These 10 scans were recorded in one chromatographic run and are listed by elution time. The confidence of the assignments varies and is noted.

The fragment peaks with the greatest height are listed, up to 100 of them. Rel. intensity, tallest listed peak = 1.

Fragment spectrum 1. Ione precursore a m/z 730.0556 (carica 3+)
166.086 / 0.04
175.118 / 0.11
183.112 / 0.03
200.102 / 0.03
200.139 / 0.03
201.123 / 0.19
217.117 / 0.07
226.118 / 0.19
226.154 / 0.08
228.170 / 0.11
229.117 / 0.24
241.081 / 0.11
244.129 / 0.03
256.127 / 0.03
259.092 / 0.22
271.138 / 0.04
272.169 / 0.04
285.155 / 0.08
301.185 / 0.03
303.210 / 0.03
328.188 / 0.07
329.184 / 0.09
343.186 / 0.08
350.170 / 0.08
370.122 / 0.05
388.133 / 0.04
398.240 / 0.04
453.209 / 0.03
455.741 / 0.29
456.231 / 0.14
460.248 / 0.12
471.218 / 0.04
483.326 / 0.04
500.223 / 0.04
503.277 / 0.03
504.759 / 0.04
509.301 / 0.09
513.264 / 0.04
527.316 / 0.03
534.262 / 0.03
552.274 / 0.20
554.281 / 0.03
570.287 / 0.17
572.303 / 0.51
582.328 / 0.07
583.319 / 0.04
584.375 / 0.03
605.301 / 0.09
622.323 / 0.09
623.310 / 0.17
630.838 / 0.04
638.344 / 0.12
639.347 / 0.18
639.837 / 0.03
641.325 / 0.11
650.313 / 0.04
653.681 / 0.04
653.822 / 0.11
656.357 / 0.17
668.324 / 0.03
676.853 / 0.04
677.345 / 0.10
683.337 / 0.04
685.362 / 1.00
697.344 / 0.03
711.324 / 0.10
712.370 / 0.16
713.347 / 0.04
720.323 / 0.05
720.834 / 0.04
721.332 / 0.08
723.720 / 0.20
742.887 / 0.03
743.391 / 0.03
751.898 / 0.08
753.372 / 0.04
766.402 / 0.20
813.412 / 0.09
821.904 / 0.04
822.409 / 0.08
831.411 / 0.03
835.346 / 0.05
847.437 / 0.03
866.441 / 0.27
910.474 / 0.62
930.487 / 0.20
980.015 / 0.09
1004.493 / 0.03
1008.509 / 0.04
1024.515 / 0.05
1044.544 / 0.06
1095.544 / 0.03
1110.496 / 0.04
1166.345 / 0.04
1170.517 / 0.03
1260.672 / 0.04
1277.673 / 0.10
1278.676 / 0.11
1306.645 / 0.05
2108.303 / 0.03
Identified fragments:
- 175.118: y1
- 460.248: y4
- 685.362: y6
- 343.186: y6^2
- 813.412: y7
- 910.474: y8
- 455.741: y8^2
- 1024.515: y9
- 1095.544: y10
- 605.301: y11^2
- 1306.645: y12
- 653.822: y12^2
- 766.402: y14^2
- 866.441: y16^2
- 930.487: y17^2
- 980.015: y18^2
- 653.681: y18^3
- 229.117: b2
- 328.188: b3
- 527.316: b5
- 656.357: b6
- 582.328: b11^2
- 1277.673: b12
- 639.347: b12^2
- 751.898: b14^2
- 668.324: y6-NH3
- 821.904: y15-H2O^2
- 822.409: y15-NH3^2
- 509.301: b5-H2O
- 638.344: b6-H2O
- 1260.672: b12-NH3
- 630.838: b12-NH3^2
- 742.887: b14-H2O^2
- 743.391: b14-NH3^2
- 201.123: a2
- 723.720: parent-H2O^3
- 200.139: int(KA)
- 226.118: int(PQ)
- 226.154: int(PK)
- 228.170: int(VK)
- 329.184: int(KAE)
- 1278.676: b12 iso1
Top hit: EVVKAEPKPNANPQPQPTSR isolated at M+1 [99%]
Modifications: none | Elemental formula: C94H155N29O31 | Theoretical neutral mass: 2186.1444 Da | Precursor neutral mass: 2187.145 Da (M+1 peak) | Order not fixed by the main ion series: E1-V2, P7-K8, P15-Q16, P17-S19

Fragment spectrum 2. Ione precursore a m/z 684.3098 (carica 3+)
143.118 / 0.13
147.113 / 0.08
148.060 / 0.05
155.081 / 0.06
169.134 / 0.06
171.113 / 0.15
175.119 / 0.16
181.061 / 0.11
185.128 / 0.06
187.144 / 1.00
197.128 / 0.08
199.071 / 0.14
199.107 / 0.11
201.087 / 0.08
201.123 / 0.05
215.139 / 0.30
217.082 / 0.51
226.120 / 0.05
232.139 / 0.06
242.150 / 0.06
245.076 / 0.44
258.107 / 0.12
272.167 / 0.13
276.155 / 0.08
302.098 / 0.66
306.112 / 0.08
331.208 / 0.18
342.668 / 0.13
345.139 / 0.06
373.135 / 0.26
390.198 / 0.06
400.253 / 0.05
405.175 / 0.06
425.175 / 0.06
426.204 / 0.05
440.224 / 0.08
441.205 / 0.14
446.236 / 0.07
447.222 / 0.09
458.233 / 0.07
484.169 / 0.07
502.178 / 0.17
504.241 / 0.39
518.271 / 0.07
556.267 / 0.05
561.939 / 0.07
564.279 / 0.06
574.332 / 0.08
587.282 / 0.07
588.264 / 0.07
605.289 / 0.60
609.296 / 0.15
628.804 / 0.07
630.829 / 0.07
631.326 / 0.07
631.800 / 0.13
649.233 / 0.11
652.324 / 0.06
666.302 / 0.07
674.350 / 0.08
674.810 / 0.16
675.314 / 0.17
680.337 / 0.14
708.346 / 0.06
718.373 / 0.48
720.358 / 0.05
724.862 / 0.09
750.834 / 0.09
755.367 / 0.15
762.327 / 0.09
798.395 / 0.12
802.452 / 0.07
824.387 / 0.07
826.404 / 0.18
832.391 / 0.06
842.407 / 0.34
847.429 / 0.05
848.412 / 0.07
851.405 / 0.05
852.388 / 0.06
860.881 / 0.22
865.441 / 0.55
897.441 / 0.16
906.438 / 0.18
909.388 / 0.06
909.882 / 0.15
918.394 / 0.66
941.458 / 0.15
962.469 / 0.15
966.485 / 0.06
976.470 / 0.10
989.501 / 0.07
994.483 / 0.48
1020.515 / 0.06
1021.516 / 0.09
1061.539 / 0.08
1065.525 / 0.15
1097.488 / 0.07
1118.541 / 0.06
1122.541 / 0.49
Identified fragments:
- 175.119: y1
- 232.139: y2
- 331.208: y3
- 446.236: y4
- 609.296: y5
- 680.337: y6
- 628.804: y11^2
- 750.834: y13^2
- 860.881: y15^2
- 918.394: y16^2
- 215.139: b2
- 909.882: b16^2
- 909.388: y16-H2O^2
- 197.128: b2-H2O
- 187.144: a2
Top hit: TIDGYEDNGNKYAYDVGR isolated at M+1 [99%]
Modifications: none | Elemental formula: C88H128N24O33 | Theoretical neutral mass: 2048.9076 Da | Precursor neutral mass: 2049.908 Da (M+1 peak) | Order not fixed by the main ion series: T1-I2, G4-Y5, E6-D7, N8-Y12

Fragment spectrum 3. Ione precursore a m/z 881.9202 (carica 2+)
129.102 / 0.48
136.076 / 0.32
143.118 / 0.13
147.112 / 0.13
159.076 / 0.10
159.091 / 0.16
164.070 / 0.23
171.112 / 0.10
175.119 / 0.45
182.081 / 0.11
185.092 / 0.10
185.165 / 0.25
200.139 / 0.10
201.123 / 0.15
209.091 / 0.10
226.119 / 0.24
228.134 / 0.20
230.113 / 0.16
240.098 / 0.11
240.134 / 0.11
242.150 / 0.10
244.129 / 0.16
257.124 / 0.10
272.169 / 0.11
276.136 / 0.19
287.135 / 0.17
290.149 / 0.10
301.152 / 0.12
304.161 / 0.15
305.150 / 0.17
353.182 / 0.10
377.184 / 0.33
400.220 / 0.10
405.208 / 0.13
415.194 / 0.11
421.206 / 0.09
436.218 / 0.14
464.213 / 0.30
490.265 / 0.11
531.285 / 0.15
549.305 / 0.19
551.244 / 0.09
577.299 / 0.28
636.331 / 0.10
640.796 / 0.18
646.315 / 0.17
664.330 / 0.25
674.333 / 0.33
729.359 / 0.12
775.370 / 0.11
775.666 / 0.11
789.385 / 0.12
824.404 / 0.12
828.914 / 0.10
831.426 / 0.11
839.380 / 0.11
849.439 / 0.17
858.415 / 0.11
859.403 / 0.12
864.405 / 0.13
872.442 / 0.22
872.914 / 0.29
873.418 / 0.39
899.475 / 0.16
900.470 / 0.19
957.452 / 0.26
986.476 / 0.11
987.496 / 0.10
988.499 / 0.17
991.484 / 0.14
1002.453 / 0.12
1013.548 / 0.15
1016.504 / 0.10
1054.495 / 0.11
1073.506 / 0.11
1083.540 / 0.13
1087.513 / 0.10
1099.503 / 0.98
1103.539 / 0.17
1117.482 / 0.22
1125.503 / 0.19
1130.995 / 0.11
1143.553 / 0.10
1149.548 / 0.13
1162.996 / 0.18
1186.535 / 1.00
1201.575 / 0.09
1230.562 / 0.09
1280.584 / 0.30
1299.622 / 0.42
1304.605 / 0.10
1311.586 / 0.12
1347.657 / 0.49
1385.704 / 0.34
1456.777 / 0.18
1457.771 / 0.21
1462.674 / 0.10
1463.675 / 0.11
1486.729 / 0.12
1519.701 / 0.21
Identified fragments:
- 175.119: y1
- 304.161: y2
- 405.208: y3
- 839.380: y7
- 1002.453: y8
- 1099.503: y9
- 1186.535: y10
- 1299.622: y11
- 1462.674: y12
- 1519.701: y13
- 824.404: y14^2
- 244.129: b2
- 301.152: b3
- 464.213: b4
- 577.299: b5
- 664.330: b6
- 287.135: y2-NH3
- 226.119: b2-H2O
- 646.315: b6-H2O
- 1054.495: b9-NH3
- 436.218: a4
- 549.305: a5
- 636.331: a6
- 872.914: parent-H2O^2
- 421.206: int(GYIS)
- 136.076: Imm-Y
- 873.418: parent-H2O^2 iso1
- 1463.675: y12 iso1
Top hit: DKGYISPYFATDTER [99%]
Modifications: none | Elemental formula: C79H115N19O27 | Theoretical neutral mass: 1761.8210 Da | Mass error: +2.8 ppm | Precursor neutral mass: 1761.826 Da | Cleavage: one end was not made by the enzyme | Order not fixed by the main ion series: F9-D12

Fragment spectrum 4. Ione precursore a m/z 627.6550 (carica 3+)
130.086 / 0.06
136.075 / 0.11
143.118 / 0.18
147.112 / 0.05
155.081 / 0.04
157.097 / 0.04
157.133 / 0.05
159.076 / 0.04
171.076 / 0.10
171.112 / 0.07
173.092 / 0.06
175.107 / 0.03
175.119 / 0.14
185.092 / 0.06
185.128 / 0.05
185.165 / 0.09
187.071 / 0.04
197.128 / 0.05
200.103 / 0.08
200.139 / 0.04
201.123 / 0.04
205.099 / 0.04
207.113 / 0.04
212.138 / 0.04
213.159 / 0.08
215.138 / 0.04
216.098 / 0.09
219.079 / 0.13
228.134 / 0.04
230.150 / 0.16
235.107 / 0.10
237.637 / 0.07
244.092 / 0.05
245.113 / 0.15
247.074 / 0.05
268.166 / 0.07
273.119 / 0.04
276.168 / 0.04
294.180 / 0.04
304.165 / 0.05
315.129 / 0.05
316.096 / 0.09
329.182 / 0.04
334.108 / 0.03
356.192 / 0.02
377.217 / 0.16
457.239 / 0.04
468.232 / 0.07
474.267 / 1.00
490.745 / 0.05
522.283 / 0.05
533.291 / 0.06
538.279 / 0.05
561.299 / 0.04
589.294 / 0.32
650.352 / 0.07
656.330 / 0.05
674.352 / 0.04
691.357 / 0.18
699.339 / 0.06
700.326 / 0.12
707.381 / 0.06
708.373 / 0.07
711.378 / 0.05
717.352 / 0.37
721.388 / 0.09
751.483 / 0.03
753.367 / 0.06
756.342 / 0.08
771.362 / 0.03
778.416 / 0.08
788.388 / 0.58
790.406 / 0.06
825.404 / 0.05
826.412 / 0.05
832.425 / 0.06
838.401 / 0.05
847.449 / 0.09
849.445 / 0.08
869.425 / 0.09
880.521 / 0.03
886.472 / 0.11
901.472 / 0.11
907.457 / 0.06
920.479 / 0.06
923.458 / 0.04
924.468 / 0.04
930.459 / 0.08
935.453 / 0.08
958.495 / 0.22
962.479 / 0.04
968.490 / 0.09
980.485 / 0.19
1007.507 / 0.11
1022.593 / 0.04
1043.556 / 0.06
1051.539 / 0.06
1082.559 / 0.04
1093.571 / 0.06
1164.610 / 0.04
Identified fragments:
- 175.119: y1
- 276.168: y2
- 589.294: y5
- 717.352: y6
- 788.388: y7
- 901.472: y8
- 958.495: y9
- 826.412: y15^2
- 230.150: b2
- 377.217: b3
- 474.267: b4
- 237.637: b4^2
- 561.299: b5
- 708.373: b6
- 923.458: b8
- 980.485: b9
- 490.745: b9^2
- 1093.571: b10
- 1164.610: b11
- 699.339: y6-H2O
- 700.326: y6-NH3
- 771.362: y7-NH3
- 212.138: b2-H2O
- 457.239: b4-NH3
- 962.479: b9-H2O
- 538.279: b10-H2O^2
- 143.118: int(GL-CO)
- 157.097: int(PS-CO)
- 157.133: int(LA-CO)
- 171.112: int(GL)
- 185.092: int(PS)
- 185.128: int(LA)
- 200.103: int(AQ)
- 207.113: int(SF-CO)
- 216.098: int(SQ)
- 235.107: int(SF)
- 244.092: int(QD)
- 273.119: int(SQG)
- 315.129: int(AQD)
- 924.468: b8 iso1
Top hit: TKFPSFSQGLAQDPTTR [99%]
Modifications: none | Elemental formula: C83H129N23O27 | Theoretical neutral mass: 1879.9428 Da | Mass error: +0.2 ppm | Precursor neutral mass: 1879.943 Da | Cleavage: one end was not made by the enzyme | Order not fixed by the main ion series: T1-K2, S7-Q8, D13-T15

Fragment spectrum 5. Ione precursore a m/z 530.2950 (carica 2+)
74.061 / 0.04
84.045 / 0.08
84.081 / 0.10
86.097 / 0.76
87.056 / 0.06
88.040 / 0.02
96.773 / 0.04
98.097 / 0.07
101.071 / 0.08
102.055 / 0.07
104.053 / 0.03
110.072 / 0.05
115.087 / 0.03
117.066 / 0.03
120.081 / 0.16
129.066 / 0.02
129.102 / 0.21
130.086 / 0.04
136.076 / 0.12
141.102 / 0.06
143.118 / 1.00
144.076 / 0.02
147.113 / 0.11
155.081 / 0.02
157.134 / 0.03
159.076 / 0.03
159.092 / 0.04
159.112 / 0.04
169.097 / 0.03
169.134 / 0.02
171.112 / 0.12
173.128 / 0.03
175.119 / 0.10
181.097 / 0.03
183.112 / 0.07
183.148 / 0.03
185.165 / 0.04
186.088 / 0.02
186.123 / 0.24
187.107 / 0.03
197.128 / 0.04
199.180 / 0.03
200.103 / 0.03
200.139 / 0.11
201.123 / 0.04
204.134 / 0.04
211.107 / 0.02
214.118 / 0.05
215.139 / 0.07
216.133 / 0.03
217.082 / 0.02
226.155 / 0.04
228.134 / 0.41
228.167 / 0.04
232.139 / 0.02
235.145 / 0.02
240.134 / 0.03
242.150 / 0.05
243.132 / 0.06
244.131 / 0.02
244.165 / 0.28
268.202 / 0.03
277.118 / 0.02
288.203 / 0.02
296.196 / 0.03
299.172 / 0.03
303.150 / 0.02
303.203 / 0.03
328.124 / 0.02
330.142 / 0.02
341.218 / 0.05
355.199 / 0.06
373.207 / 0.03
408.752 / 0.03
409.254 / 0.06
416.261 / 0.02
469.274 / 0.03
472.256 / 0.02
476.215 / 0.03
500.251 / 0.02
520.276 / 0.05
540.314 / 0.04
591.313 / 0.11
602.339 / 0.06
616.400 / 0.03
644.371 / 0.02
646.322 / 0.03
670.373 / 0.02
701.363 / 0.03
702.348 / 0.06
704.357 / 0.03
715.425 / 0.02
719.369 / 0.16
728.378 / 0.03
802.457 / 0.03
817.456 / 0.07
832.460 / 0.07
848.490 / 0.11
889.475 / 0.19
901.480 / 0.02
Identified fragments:
- 147.113: y1
- 244.165: y2
- 373.207: y3
- 520.276: y4
- 591.313: y5
- 719.369: y6
- 832.460: y7
- 889.475: y8
- 171.112: b1
- 228.134: b2
- 341.218: b3
- 469.274: b4
- 540.314: b5
- 129.102: y1-H2O
- 130.086: y1-NH3
- 226.155: y2-H2O
- 355.199: y3-H2O
- 701.363: y6-H2O
- 702.348: y6-NH3
- 143.118: a1
- 200.139: a2
- 200.103: int(QA)
- 242.150: int(IQ)
- 277.118: int(FE)
- 299.172: int(GIQ)
- 476.215: int(QAFE)
- 84.045: Imm-E-H2O
- 84.081: Imm-K-NH3
- 86.097: Imm-L/I
- 101.071: Imm-Q
- 102.055: Imm-E
- 120.081: Imm-F
Top hit: [Carbamidomethyl]-LGIQAFEPK [85%]; or anything else [15%]
Modifications: carbamidomethylation on the N-terminus | Elemental formula: C49H78N12O14 | Theoretical neutral mass: 1058.5760 Da | Mass error: -0.6 ppm | Precursor neutral mass: 1058.575 Da | Order not fixed by the main ion series: none

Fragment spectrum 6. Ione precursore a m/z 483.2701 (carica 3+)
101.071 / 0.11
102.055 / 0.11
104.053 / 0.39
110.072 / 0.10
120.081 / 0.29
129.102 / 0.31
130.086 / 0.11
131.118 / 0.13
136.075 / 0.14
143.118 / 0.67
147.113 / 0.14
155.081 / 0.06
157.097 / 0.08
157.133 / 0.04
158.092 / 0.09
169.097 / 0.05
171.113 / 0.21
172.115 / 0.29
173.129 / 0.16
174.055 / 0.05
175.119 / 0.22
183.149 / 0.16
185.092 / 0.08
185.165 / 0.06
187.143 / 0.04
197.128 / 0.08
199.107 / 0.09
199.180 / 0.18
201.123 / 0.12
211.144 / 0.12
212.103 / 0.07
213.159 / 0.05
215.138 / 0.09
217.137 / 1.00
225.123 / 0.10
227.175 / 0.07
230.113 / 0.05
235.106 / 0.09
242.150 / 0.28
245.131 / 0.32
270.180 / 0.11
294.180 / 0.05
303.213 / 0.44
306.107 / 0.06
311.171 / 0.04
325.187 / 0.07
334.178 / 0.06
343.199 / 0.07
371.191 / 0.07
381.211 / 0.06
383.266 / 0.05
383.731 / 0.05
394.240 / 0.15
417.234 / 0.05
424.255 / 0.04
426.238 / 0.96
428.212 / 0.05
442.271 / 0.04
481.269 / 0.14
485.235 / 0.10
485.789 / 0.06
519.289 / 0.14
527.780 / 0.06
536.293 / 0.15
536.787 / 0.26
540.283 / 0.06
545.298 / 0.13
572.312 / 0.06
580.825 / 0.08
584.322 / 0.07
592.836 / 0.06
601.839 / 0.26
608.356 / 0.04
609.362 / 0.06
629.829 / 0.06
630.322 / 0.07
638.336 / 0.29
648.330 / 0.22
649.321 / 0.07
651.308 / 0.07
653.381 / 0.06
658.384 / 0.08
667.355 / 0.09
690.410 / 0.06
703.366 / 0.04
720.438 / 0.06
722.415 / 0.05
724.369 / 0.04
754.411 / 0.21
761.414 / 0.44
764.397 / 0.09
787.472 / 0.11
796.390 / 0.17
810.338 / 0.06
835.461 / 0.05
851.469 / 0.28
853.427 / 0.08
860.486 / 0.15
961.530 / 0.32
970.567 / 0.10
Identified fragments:
- 175.119: y1
- 303.213: y2
- 519.289: y4
- 648.330: y5
- 761.414: y6
- 381.211: y6^2
- 860.486: y7
- 961.530: y8
- 481.269: y8^2
- 545.298: y9^2
- 601.839: y10^2
- 658.384: y11^2
- 245.131: b2
- 158.092: y1-NH3
- 630.322: y5-H2O
- 536.293: y9-H2O^2
- 536.787: y9-NH3^2
- 592.836: y10-H2O^2
- 217.137: a2
- 325.187: int(LQT-H2O)
- 343.199: int(LQT)
- 101.071: Imm-Q
- 102.055: Imm-E
- 104.053: Imm-M
Top hit: MLLQTVLETDKR isolated at M+1 [99%]
Modifications: none | Elemental formula: C62H111N17O20S | Theoretical neutral mass: 1445.7912 Da | Precursor neutral mass: 1446.788 Da (M+1 peak) | Order not fixed by the main ion series: T9-D10

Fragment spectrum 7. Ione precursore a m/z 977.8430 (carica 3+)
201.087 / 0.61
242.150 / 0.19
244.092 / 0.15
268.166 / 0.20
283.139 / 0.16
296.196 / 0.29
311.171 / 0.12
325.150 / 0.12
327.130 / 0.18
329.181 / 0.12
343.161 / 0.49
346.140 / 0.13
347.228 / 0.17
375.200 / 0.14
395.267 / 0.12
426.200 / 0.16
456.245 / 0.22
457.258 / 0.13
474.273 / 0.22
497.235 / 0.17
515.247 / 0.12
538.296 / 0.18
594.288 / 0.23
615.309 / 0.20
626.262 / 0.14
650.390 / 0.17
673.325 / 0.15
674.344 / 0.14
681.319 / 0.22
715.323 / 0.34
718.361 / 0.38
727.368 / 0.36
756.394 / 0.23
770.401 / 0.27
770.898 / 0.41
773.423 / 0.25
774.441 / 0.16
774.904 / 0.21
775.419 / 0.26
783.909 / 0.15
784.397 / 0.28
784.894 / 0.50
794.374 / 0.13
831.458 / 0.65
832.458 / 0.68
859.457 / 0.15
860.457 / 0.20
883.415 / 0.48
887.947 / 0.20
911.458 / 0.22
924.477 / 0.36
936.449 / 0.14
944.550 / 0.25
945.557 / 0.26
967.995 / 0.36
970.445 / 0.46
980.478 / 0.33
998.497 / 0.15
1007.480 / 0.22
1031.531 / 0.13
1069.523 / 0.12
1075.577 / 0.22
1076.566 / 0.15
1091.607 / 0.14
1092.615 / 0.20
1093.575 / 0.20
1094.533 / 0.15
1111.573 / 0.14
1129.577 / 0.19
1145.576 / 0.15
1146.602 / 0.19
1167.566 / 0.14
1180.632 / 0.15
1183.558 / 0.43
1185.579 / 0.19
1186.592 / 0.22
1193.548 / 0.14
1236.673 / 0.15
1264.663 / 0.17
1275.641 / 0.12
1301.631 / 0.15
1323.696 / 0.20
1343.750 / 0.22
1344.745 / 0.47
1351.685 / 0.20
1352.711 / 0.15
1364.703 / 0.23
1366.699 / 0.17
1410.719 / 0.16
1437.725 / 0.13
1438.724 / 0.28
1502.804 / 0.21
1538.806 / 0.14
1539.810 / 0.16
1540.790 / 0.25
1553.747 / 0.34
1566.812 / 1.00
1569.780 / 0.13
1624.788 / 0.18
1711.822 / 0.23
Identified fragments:
- 715.323: y7
- 883.415: y9
- 970.445: y10
- 1069.523: y11
- 1364.703: y14
- 244.092: b2
- 343.161: b3
- 456.245: b4
- 1180.632: b11
- 1366.699: b13
- 727.368: b14^2
- 1566.812: b15
- 783.909: b15^2
- 201.087: y2-H2O
- 325.150: b3-H2O
- 718.361: b14-H2O^2
- 774.904: b15-H2O^2
- 296.196: int(PVV)
- 327.130: int(PDN)
- 395.267: int(PVVV)
- 426.200: int(PDNV)
- 497.235: int(PDNVA)
- 594.288: int(PAPDNV)
Top hit: ENVIPLRSEAAADSLPVVVSPAPDNVAEA isolated at M+1 [90%]
Modifications: none | Elemental formula: C127H208N34O45 | Theoretical neutral mass: 2929.5033 Da | Precursor neutral mass: 2930.507 Da (M+1 peak) | Order not fixed by the main ion series: E1-N2, P5-A11, A12-D13, P16-V18, P21-A22, P23-A29

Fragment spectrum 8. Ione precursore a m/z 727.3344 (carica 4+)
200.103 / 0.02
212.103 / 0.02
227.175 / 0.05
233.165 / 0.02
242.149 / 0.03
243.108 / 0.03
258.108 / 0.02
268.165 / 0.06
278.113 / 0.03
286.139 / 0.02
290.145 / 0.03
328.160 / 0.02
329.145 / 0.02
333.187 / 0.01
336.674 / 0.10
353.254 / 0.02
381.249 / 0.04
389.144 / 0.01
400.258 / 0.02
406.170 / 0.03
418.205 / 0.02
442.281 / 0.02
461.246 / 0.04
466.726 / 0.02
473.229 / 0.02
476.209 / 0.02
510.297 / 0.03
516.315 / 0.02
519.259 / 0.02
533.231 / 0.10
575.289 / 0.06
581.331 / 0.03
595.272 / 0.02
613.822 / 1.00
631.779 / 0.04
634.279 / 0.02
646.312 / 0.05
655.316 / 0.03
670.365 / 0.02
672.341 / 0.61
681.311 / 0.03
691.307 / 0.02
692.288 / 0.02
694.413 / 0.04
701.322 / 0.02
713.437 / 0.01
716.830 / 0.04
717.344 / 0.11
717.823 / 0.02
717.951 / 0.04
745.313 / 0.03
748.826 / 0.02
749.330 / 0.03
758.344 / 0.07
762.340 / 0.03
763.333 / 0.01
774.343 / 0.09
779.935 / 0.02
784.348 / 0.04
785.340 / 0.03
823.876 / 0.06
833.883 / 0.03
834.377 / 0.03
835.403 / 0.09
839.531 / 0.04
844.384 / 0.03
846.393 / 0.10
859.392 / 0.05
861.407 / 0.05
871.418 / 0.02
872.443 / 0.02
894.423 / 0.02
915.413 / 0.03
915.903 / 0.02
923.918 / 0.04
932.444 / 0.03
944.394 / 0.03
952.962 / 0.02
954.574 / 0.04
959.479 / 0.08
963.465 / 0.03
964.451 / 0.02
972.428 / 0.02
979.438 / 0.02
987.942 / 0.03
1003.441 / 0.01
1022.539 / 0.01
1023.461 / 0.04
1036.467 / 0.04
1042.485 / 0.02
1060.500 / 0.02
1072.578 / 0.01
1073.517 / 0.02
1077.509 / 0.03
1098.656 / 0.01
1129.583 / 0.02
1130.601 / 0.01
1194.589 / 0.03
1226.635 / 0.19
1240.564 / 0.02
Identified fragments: none
Top hit: unknown
Precursor neutral mass: 2905.308 Da

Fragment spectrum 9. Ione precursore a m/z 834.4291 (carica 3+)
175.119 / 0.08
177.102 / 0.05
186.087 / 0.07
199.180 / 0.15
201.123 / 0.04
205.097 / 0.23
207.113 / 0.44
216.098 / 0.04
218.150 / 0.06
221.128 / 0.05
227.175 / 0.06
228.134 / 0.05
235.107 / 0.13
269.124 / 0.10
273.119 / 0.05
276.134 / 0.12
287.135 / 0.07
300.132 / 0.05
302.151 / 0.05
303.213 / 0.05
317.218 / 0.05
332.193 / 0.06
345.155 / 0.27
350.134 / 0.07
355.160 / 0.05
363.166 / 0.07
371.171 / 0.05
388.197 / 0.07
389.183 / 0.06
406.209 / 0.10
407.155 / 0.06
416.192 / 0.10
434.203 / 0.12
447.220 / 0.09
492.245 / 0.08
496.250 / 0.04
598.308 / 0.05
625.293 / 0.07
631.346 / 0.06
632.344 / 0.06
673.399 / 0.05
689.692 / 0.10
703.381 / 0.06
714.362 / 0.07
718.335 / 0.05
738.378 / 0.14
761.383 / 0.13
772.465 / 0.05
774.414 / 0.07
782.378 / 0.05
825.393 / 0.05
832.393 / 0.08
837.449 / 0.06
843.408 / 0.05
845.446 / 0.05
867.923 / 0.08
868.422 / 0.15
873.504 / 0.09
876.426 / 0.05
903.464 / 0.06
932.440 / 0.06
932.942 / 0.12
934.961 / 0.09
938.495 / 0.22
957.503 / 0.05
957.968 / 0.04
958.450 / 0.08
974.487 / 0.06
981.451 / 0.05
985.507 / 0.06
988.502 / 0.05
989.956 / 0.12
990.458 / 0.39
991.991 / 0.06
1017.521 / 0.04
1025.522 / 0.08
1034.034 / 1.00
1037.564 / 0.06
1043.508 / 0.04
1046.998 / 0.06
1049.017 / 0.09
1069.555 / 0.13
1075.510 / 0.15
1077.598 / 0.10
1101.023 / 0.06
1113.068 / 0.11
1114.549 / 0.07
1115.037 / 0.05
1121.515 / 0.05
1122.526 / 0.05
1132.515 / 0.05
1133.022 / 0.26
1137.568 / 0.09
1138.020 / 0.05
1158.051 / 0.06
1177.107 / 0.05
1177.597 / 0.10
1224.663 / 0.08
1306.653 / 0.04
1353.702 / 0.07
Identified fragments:
- 218.150: y2
- 317.218: y3
- 873.504: y8
- 1077.598: y10
- 1224.663: y11
- 1353.702: y12
- 985.507: y18^2
- 1034.034: y19^2
- 1069.555: y20^2
- 1113.068: y21^2
- 1177.107: y23^2
- 205.097: b2
- 276.134: b3
- 363.166: b4
- 434.203: b5
- 201.123: y2-NH3
- 1025.522: y19-NH3^2
- 345.155: b4-H2O
- 416.192: b5-H2O
- 177.102: a2
- 406.209: a5
- 216.098: int(GAS)
- 287.135: int(GASA)
Top hit: FGASAPGGTC[Carbamidomethyl]LKEFGFTVENLVAK isolated at M+1 [90%]
Modifications: carbamidomethylation on C10 | Elemental formula: C113H174N28O34S | Theoretical neutral mass: 2499.2468 Da | Precursor neutral mass: 2500.265 Da (M+1 peak) | Order not fixed by the main ion series: G7-K12, G15-F16, T17-L21, A23-K24

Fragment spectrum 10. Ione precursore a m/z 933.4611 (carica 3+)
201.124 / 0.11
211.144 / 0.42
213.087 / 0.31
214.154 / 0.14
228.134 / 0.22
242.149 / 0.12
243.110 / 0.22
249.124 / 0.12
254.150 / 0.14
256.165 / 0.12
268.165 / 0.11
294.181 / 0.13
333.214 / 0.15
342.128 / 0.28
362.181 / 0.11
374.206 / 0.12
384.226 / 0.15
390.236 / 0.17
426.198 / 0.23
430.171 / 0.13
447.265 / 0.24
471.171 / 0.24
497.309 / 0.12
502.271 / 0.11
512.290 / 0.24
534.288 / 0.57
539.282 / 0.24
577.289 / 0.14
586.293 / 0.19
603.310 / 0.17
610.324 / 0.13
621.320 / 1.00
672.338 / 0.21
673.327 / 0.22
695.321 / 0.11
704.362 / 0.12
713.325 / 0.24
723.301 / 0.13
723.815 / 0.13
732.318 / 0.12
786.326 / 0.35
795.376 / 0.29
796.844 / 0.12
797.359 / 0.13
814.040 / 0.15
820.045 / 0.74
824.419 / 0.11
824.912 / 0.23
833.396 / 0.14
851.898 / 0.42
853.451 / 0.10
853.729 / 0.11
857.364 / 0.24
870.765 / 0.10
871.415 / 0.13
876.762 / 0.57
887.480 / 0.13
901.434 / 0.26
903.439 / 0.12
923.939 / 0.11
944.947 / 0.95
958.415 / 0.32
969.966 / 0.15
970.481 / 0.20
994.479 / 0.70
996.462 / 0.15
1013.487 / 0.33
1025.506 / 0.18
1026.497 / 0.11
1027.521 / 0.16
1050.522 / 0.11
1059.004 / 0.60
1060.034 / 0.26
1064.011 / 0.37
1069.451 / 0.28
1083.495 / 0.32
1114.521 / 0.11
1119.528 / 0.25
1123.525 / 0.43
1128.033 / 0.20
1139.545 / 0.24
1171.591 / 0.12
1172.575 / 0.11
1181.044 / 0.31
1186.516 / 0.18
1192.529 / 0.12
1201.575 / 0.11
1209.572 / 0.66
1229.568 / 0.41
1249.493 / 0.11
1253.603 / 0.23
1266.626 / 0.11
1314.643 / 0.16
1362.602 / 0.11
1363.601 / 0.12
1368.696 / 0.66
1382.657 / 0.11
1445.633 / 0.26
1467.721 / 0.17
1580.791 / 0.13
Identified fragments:
- 969.966: y17^2
- 1013.487: y18^2
- 1064.011: y19^2
- 1128.033: y20^2
- 1209.572: y21^2
- 1314.643: y23^2
- 876.762: y23^3
- 268.165: b3
- 447.265: y4-NH3
- 1119.528: y20-NH3^2
Top hit: AVPIYQTSSYVFNDAEH[Carbamidomethyl]GANLFGLK [20%]; or AVPIYQTSSYVFNDAE[Carbamidomethyl]HGANLFGLK [5%]; or AVPIYQTSSYVFND[Carbamidomethyl]AEHGANLFGLK [5%]; or anything else [70%]
Precursor neutral mass: 2797.361 Da

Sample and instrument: Sample conditions: organism: Synechococcus; treatment: cyanophage infection. Digestion enzyme: trypsin. Peptides were fragmented with HCD and the spectra were recorded on Q Exactive.